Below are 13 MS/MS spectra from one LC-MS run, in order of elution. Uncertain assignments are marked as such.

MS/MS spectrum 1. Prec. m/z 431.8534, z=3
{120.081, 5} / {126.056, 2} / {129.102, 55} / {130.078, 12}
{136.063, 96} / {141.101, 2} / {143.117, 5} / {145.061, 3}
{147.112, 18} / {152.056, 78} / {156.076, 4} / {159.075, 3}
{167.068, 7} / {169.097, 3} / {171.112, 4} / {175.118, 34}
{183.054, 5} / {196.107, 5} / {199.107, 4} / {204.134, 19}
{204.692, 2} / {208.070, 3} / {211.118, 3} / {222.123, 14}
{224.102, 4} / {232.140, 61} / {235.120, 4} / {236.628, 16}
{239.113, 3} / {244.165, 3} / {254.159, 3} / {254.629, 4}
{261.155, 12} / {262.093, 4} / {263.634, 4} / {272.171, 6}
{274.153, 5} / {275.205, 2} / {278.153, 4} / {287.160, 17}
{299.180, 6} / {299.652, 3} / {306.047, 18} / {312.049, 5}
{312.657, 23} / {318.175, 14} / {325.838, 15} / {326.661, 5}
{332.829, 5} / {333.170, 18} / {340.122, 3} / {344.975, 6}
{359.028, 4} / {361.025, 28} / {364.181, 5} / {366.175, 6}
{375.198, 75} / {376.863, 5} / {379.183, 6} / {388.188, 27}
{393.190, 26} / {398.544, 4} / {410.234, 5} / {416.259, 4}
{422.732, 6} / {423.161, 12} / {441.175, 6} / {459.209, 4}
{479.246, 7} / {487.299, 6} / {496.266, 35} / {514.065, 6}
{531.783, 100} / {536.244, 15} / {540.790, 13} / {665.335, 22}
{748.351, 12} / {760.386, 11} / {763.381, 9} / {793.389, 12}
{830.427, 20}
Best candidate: SDHTLTS[Phospho]PGGGGK - 0.60; or SDHTLT[Phospho]SPGGGGK - 0.35
The fragments leave the site open.
Assignments (top candidate):
- y1, 147.112
- y2, 204.134
- y3, 261.155
- y4, 318.175
- y5, 375.198
- y6²⁺, 236.628
- b3, 340.122
- b4, 441.175
- y1-H2O, 129.102
- b4-H2O, 423.161
- b5-H2O, 536.244

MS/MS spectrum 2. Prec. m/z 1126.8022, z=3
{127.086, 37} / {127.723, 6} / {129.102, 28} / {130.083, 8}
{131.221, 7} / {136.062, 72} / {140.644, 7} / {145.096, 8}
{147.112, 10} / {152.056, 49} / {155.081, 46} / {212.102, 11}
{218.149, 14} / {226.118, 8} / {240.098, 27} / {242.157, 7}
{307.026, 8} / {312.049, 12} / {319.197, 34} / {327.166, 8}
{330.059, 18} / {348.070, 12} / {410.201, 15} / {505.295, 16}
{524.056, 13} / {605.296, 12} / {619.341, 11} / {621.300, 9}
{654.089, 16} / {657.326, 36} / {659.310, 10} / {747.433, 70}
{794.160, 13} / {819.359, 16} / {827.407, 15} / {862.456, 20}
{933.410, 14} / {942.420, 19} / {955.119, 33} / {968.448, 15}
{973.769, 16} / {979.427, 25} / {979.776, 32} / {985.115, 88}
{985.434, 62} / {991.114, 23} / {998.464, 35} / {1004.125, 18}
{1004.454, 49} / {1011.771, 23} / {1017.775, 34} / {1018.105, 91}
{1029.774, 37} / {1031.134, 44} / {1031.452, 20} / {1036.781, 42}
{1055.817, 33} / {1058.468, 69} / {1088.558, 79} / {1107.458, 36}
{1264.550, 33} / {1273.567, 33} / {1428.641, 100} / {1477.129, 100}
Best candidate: ATGPPSQNSNIGTGRGS[Phospho]EGDC[Carbamidomethyl]S[Phospho]PEDKNSVTAK - 0.60; or ATGPPSQNSNIGT[Phospho]GRGSEGDC[Carbamidomethyl]S[Phospho]PEDKNSVTAK - 0.25
The fragments leave the site open.
Assignments (top candidate):
- y1, 147.112
- y2, 218.149
- y3, 319.197
- y5, 505.295
- y6, 619.341
- y7, 747.433
- y8, 862.456
- y10, 1088.558
- b4, 327.166
- y1-H2O, 129.102
- y12-H3PO4²⁺, 659.310
- y21-H3PO4²⁺, 1107.458
- y24-H3PO4²⁺, 1264.550
- b2-H2O, 155.081
- b3-H2O, 212.102
- b7-H2O, 621.300
- b20-H3PO4²⁺, 933.410
- a2, 145.096
- int PPSQ, 410.201

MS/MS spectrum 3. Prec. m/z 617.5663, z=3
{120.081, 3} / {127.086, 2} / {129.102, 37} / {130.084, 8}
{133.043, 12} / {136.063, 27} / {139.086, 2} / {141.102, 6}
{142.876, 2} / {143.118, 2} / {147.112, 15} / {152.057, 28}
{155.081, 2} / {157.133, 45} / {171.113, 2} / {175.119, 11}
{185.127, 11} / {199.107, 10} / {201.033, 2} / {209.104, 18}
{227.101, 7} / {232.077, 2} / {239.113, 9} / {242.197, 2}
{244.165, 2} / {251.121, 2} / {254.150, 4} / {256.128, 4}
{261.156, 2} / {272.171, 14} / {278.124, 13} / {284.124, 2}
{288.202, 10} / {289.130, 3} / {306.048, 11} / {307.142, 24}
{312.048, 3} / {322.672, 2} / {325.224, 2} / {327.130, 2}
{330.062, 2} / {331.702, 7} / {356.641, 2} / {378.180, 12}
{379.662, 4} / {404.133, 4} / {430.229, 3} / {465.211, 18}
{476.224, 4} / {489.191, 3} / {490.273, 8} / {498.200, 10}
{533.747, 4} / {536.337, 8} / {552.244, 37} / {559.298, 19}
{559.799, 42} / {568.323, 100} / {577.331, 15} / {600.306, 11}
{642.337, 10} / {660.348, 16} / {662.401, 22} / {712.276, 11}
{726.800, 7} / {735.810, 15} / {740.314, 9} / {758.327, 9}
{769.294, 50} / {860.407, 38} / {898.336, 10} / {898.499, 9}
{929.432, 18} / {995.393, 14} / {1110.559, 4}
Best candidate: AIS[Phospho]VHST[Phospho]PEGC[Carbamidomethyl]SSAC[Carbamidomethyl]K - 0.55; or AIS[Phospho]VHS[Phospho]TPEGC[Carbamidomethyl]SSAC[Carbamidomethyl]K - 0.35; or AISVHS[Phospho]T[Phospho]PEGC[Carbamidomethyl]SSAC[Carbamidomethyl]K - 0.05
The fragments leave the site open.
Assignments (top candidate):
- y1, 147.112
- y2, 307.142
- y3, 378.180
- y4, 465.211
- y5, 552.244
- y6, 712.276
- y6²⁺, 356.641
- y7, 769.294
- y8, 898.336
- y9, 995.393
- y9²⁺, 498.200
- b2, 185.127
- y1-H2O, 129.102
- y1-NH3, 130.084
- y2-H2O, 289.130
- y9-H2O²⁺, 489.191
- b3-H3PO4, 254.150
- b5-H3PO4, 490.273
- b7-H3PO4, 758.327
- b7-H3PO4²⁺, 379.662
- a2, 157.133
- int PEG, 284.124
- int S[Phospho]VH, 404.133
- imm. C(cam), 133.043

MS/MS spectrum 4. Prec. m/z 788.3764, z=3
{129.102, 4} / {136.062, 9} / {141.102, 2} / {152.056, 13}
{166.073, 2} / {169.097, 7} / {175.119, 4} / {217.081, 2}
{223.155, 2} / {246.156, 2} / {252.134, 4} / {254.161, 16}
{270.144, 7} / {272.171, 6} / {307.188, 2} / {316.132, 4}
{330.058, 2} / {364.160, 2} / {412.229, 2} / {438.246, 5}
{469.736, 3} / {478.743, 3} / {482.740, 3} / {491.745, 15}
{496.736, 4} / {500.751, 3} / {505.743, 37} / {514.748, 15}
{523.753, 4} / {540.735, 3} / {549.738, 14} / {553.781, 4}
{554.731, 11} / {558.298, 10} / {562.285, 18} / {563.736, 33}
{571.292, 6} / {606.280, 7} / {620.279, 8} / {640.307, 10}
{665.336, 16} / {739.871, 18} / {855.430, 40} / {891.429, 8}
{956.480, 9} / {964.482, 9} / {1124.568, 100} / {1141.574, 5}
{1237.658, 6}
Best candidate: RPASPSS[Phospho]PEHLPATPAESPAQR - 0.60; or RPASPS[Phospho]SPEHLPATPAESPAQR - 0.25
The fragments leave the site open.
Assignments (top candidate):
- y1, 175.119
- y5, 558.298
- y8, 855.430
- y9, 956.480
- y9²⁺, 478.743
- y11, 1124.568
- y12, 1237.658
- b2, 254.161
- b4, 412.229
- b10²⁺, 563.736
- b11²⁺, 620.279
- y9-H2O²⁺, 469.736
- y10-NH3²⁺, 505.743
- y11-H2O²⁺, 553.781
- b3-H2O, 307.188
- b7-H3PO4, 665.336
- b9-H3PO4, 891.429
- b10-H3PO4²⁺, 514.748
- b10-H2O²⁺, 554.731
- b11-H3PO4, 1141.574
- b11-H3PO4²⁺, 571.292
- int PA-CO, 141.102
- int PA, 169.097
- int ES, 217.081
- int PAT-H2O, 252.134
- int PAT, 270.144
- int PEH, 364.160

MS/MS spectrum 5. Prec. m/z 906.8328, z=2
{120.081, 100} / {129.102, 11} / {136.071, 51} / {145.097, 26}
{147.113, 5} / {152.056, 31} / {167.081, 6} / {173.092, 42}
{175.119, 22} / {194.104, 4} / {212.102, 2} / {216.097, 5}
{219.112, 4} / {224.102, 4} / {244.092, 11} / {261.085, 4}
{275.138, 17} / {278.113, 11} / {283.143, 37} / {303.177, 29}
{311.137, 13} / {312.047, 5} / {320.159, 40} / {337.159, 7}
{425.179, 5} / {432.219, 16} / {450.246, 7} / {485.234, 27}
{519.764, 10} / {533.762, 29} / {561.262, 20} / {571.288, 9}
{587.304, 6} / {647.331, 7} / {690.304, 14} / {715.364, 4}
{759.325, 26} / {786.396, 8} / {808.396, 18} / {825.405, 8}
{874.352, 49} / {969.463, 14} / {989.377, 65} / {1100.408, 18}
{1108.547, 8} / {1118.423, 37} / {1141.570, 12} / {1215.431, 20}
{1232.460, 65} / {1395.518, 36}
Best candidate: TAFYNEDDS[Phospho]EEEQR - 0.99
Assignments:
- y1, 175.119
- y2, 303.177
- y3, 432.219
- y4, 561.262
- y5, 690.304
- b2, 173.092
- b3, 320.159
- y6-H3PO4, 759.325
- y7-H3PO4, 874.352
- y8-H3PO4, 989.377
- y9-H3PO4, 1118.423
- y10-H3PO4, 1232.460
- y11-H3PO4, 1395.518
- a2, 145.097
- int NE-CO, 216.097
- int AF, 219.112
- int NE, 244.092
- int YN, 278.113
- int FY-CO, 283.143
- int FY, 311.137
- int FYN, 425.179
- imm. F, 120.081

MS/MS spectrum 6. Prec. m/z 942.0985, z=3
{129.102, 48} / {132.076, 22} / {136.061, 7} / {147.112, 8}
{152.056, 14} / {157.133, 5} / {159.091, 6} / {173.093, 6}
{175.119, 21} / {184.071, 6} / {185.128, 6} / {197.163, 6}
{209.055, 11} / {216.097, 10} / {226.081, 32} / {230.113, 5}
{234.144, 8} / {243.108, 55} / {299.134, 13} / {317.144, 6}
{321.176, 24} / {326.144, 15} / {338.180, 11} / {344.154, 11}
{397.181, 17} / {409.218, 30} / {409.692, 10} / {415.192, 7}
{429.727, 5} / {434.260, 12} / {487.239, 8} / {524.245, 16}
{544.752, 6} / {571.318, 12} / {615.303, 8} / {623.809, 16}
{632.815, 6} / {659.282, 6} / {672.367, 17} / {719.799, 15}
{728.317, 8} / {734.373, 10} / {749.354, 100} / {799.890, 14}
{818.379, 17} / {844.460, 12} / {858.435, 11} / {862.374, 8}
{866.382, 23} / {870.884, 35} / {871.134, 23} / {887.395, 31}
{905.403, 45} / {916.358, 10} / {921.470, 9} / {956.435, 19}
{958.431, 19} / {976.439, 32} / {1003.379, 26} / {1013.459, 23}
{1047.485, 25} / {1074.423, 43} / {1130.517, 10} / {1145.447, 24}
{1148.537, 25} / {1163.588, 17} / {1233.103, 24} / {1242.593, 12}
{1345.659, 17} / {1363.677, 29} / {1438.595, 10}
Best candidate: NQTALDALHAQTVSQTAASS[Phospho]PQDAYR - 0.99
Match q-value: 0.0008
Assignments:
- y1, 175.119
- y2, 338.180
- y3, 409.218
- y4, 524.245
- y6, 749.354
- y7, 916.358
- y8, 1003.379
- y9, 1074.423
- y10, 1145.447
- b2, 243.108
- b3, 344.154
- b4, 415.192
- b11, 1163.588
- b12²⁺, 632.815
- b13, 1363.677
- y7-H3PO4, 818.379
- y7-H3PO4²⁺, 409.692
- y8-H3PO4, 905.403
- y9-H3PO4, 976.439
- y10-H3PO4, 1047.485
- y11-H3PO4, 1148.537
- y24-H3PO4²⁺, 1242.593
- b2-NH3, 226.081
- b3-H2O, 326.144
- b4-H2O, 397.181
- b12-H2O²⁺, 623.809
- int AL-CO, 157.133
- int TA, 173.093
- int AL, 185.128
- int SQ, 216.097
- int QT, 230.113
- int SQT-H2O, 299.134
- int SQT, 317.144

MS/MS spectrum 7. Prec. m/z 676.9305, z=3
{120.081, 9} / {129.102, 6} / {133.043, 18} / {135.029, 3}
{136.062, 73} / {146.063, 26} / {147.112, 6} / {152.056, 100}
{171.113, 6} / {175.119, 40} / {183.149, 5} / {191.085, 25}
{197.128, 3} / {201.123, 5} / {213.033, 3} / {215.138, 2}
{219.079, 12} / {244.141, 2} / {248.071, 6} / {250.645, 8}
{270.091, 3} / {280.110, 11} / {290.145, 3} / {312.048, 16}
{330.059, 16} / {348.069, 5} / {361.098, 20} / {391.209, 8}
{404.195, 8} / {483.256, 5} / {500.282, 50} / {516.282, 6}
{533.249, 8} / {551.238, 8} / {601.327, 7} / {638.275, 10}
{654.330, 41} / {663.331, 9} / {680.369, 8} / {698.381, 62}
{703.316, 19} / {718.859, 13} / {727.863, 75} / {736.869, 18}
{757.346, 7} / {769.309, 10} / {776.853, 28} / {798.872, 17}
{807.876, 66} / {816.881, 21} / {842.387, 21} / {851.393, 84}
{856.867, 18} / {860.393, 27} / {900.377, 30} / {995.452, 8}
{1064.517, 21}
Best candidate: MSC[Carbamidomethyl]FSRPS[Phospho]MS[Phospho]PTPLDR - 0.95
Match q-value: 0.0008
Assignments:
- y1, 175.119
- y2, 290.145
- y4, 500.282
- y4²⁺, 250.645
- y5, 601.327
- y6, 698.381
- b2, 219.079
- b6, 769.309
- y4-NH3, 483.256
- y6-H2O, 680.369
- y12-H3PO4²⁺, 703.316
- y13-H3PO4²⁺, 776.853
- y14-H3PO4²⁺, 856.867
- y15-H3PO4²⁺, 900.377
- b3-H2O, 361.098
- a2, 191.085
- int FSR, 391.209
- int C[Carbamidomethyl]FSR, 551.238
- imm. F, 120.081
- imm. C(cam), 133.043

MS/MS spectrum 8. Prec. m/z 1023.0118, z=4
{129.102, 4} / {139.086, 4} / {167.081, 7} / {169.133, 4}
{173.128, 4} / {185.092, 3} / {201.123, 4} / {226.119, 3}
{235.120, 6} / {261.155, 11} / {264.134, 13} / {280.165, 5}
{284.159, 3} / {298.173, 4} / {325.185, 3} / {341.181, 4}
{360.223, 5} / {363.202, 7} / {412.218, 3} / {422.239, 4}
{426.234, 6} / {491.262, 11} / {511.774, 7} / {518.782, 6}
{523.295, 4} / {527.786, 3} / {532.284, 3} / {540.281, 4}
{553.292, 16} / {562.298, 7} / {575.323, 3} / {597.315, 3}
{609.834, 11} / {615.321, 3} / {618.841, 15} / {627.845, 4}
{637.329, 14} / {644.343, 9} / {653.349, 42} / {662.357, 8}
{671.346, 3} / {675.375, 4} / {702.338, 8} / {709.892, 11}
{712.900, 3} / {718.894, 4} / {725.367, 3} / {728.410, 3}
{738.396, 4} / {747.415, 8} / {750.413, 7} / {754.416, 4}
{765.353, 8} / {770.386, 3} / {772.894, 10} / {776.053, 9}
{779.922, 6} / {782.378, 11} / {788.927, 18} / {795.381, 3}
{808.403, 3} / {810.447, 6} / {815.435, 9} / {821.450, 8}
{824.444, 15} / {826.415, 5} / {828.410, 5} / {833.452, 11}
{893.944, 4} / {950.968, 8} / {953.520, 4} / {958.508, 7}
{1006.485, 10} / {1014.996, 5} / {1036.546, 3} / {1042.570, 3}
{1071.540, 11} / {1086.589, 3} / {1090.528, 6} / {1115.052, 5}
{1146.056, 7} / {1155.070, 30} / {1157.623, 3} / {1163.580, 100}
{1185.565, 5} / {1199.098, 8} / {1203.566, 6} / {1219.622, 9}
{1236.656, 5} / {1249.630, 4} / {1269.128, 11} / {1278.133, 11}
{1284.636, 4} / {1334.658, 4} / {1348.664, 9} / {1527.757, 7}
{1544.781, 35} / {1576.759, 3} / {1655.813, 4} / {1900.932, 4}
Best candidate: S[Phospho]PPVQPHTPVTISLGTAPSLQNNQPVEFNHAINYVNK - 0.75; or SPPVQPHT[Phospho]PVTISLGTAPSLQNNQPVEFNHAINYVNK - 0.20
The fragments leave the site open.
Assignments (top candidate):
- y2, 261.155
- y3, 360.223
- y5, 637.329
- y6, 750.413
- y7, 821.450
- y8, 958.508
- y10, 1219.622
- y11, 1348.664
- y13, 1544.781
- y13²⁺, 772.894
- y15²⁺, 893.944
- y16, 1900.932
- y16²⁺, 950.968
- y17²⁺, 1014.996
- y18²⁺, 1071.540
- y19²⁺, 1115.052
- y20²⁺, 1163.580
- y20³⁺, 776.053
- y21²⁺, 1199.098
- y22²⁺, 1249.630
- y23²⁺, 1278.133
- b12, 1334.658
- y1-H2O, 129.102
- y13-NH3, 1527.757
- y14-NH3, 1655.813
- y14-NH3²⁺, 828.410
- y17-NH3²⁺, 1006.485
- y20-NH3²⁺, 1155.070
- y23-H2O²⁺, 1269.128
- b2-H3PO4, 167.081
- b3-H3PO4, 264.134
- b4-H3PO4, 363.202
- b5-H3PO4, 491.262
- b7-H3PO4, 725.367
- b8-H3PO4, 826.415
- b10-H3PO4²⁺, 511.774
- b11-H3PO4²⁺, 562.298
- b12-H3PO4²⁺, 618.841
- b13-H3PO4²⁺, 662.357
- b13-H2O²⁺, 702.338
- b14-H3PO4²⁺, 718.894
- b17-H3PO4²⁺, 833.452
- int VT-CO, 173.128
- int PS, 185.092
- int VT, 201.123
- int QP, 226.119
- int PH, 235.120
- int PVQ, 325.185
- int PPVQ, 422.239
- int PSLQ, 426.234
- int PHTPV, 532.284

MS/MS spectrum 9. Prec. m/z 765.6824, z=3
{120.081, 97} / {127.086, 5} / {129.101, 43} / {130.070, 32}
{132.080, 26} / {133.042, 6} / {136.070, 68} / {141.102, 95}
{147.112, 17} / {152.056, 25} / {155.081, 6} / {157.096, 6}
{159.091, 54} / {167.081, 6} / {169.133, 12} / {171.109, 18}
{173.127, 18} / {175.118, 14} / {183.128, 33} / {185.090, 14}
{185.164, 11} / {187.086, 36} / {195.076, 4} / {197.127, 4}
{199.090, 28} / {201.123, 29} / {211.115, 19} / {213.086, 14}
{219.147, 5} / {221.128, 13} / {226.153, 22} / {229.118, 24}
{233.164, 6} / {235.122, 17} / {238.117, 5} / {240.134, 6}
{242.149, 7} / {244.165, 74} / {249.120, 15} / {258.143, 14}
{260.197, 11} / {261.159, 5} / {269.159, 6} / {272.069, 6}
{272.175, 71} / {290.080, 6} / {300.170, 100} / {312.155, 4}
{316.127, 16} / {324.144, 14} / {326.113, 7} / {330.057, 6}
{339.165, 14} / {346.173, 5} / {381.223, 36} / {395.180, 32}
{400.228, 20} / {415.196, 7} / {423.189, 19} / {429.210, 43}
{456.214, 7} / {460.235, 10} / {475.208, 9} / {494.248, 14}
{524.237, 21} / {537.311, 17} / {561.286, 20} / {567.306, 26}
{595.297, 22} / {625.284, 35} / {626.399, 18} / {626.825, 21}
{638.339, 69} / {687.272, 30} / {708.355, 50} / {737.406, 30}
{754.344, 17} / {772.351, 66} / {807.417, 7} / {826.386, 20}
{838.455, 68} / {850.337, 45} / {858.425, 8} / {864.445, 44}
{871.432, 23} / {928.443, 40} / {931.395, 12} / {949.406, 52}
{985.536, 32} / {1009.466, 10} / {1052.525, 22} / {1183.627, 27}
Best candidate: LWEVQC[Carbamidomethyl]ES[Phospho]PTFTVAWHPK - 0.98
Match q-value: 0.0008
Assignments:
- y1, 147.112
- y2, 244.165
- y3, 381.223
- y4, 567.306
- y5, 638.339
- y6, 737.406
- y7, 838.455
- y10, 1183.627
- b2, 300.170
- b3, 429.210
- y1-H2O, 129.101
- y2-H2O, 226.153
- y11-H3PO4²⁺, 626.825
- a2, 272.175
- int PTF, 346.173
- int AWH, 395.180
- int WEV, 415.196
- int VAWH, 494.248
- imm. F, 120.081
- imm. C(cam), 133.042
- imm. W, 159.091

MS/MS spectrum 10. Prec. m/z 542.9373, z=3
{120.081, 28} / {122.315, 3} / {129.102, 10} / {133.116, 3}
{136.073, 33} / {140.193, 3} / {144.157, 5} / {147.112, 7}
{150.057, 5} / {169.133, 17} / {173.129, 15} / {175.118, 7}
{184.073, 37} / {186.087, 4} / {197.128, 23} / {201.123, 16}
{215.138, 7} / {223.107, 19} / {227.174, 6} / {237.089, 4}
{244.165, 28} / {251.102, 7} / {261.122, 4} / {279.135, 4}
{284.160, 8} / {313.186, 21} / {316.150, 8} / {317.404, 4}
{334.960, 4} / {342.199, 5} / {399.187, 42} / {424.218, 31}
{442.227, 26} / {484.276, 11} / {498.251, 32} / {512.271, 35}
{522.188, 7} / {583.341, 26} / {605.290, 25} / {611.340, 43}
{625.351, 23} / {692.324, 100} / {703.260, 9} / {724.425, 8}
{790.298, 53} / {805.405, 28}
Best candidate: VPVSDLLLSYES[Phospho]PK - 0.99
Assignments:
- y1, 147.112
- y2, 244.165
- y5, 703.260
- y6, 790.298
- b2, 197.128
- b5, 498.251
- b6, 611.340
- b7, 724.425
- y1-H2O, 129.102
- y3-H3PO4, 313.186
- y4-H3PO4, 442.227
- y4-H2O, 522.188
- y5-H3PO4, 605.290
- y6-H3PO4, 692.324
- y7-H3PO4, 805.405
- a2, 169.133
- a6, 583.341
- int LS-CO, 173.129
- int LS, 201.123
- int SY-CO, 223.107
- int LL, 227.174
- int SY, 251.102
- int PVS, 284.160
- int SDL, 316.150
- int DLL, 342.199
- int PVSD, 399.187
- int PVSDL, 512.271
- int PVSDLL, 625.351
- imm. Y, 136.073

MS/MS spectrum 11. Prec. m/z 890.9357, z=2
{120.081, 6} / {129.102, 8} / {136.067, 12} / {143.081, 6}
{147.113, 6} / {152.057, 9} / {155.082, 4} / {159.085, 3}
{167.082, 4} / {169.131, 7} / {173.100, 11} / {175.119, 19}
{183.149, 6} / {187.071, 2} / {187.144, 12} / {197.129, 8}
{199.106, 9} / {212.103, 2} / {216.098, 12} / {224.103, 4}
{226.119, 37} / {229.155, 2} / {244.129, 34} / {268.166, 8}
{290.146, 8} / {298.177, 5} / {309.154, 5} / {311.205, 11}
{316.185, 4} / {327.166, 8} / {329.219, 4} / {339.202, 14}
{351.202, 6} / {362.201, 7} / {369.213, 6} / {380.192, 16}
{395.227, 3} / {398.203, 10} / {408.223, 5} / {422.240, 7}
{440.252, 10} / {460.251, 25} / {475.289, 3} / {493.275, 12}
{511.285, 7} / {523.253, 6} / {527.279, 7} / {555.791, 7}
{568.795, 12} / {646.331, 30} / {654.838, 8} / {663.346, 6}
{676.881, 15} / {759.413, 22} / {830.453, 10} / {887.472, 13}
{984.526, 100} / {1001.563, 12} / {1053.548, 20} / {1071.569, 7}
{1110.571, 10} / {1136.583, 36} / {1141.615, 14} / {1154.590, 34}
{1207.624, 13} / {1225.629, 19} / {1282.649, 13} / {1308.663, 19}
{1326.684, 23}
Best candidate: AATITATS[Phospho]PGALWGLDR - 0.95
Assignments:
- y1, 175.119
- y2, 290.146
- y4, 460.251
- y5, 646.331
- y6, 759.413
- y7, 830.453
- y8, 887.472
- y9, 984.526
- b2, 143.081
- b3, 244.129
- y10-H3PO4, 1053.548
- y10-H3PO4²⁺, 527.279
- y11-H3PO4, 1154.590
- y12-H3PO4, 1225.629
- y13-H3PO4, 1326.684
- b3-H2O, 226.119
- b4-H2O, 339.202
- b5-H2O, 440.252
- b6-H2O, 511.285
- int PG, 155.082
- int TIT-H2O, 298.177
- int TIT, 316.185

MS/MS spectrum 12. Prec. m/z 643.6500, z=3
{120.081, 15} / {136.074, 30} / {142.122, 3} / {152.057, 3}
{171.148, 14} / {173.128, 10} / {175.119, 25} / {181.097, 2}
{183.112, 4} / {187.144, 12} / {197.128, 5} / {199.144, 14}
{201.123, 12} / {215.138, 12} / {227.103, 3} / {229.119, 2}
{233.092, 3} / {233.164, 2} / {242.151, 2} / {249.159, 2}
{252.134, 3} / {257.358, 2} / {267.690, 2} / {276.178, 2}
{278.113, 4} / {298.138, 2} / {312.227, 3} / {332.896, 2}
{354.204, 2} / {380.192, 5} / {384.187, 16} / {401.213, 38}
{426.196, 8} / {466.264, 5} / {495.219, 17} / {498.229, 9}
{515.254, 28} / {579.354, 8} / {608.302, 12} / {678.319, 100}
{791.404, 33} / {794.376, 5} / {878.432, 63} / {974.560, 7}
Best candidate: ITISS[Phospho]LQDLSIYNPER - 0.45; or ITIS[Phospho]SLQDLSIYNPER - 0.40
The fragments leave the site open.
Assignments (top candidate):
- y1, 175.119
- y3, 401.213
- y4, 515.254
- y5, 678.319
- y6, 791.404
- y7, 878.432
- b2, 215.138
- y3-NH3, 384.187
- y4-NH3, 498.229
- b2-H2O, 197.128
- a2, 187.144
- int IS-CO, 173.128
- int IS-H2O, 183.112
- int IS, 201.123
- int PE, 227.103
- int DL, 229.119
- int LQ, 242.151
- int YN, 278.113
- imm. Y, 136.074

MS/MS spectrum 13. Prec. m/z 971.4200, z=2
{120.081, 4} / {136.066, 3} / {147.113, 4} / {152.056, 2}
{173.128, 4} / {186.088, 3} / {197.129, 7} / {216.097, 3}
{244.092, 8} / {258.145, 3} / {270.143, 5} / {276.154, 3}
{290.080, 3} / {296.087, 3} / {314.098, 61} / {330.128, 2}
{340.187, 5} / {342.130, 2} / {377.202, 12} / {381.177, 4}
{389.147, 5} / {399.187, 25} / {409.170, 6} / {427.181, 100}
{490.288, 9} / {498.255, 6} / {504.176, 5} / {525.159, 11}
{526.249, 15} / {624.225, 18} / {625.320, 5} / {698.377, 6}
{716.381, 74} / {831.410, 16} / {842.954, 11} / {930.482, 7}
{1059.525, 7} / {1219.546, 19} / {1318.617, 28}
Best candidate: [Acetyl]-SDS[Phospho]LVVC[Carbamidomethyl]EVDPELTEK - 0.80; or [Acetyl]-S[Phospho]DSLVVC[Carbamidomethyl]EVDPELTEK - 0.15
The fragments leave the site open.
Assignments (top candidate):
- y1, 147.113
- y2, 276.154
- y3, 377.202
- y4, 490.288
- y6, 716.381
- y7, 831.410
- y8, 930.482
- y9, 1059.525
- y10, 1219.546
- y11, 1318.617
- b4, 525.159
- b5, 624.225
- y2-H2O, 258.145
- y6-H2O, 698.377
- b3-H3PO4, 314.098
- b4-H3PO4, 427.181
- b5-H3PO4, 526.249
- b6-H3PO4, 625.320
- int C[Carbamidomethyl]E, 290.080
- int PEL, 340.187
- int DPE, 342.130
- int VC[Carbamidomethyl]E, 389.147
- int C[Carbamidomethyl]EVD, 504.176

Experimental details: Sample from Homo sapiens. The sample: material: cancer cell line. Proteolysis was carried out with trypsin. Mass spectrometer used: Q Exactive Plus.